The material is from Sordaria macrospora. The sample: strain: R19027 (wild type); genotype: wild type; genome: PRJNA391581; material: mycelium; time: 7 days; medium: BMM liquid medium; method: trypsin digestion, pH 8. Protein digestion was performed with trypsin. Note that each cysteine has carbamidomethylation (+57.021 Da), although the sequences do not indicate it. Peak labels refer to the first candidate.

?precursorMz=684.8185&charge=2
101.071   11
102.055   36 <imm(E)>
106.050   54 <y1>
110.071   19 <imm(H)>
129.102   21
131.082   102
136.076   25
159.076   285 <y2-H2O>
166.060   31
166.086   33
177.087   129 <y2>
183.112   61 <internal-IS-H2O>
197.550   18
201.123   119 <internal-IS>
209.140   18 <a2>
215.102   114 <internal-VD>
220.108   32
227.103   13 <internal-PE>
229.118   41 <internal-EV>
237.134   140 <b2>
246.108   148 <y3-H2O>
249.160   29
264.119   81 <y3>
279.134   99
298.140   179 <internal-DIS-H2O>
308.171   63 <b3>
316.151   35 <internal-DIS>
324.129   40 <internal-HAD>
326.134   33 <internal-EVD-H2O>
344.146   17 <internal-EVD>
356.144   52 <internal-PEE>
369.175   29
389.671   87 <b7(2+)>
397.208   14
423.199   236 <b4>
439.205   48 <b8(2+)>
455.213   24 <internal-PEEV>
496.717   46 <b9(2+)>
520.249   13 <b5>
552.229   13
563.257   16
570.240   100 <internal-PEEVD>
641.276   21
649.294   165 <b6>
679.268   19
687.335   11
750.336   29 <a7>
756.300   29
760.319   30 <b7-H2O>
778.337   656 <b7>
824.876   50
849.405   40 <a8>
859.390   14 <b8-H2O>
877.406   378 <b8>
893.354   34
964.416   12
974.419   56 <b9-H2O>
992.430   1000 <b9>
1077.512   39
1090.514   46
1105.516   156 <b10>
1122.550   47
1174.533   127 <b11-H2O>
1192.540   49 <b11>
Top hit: VHADPEEVDISAS [confident, 99%]
Matched intensity: 86% | Organism: Sordaria macrospora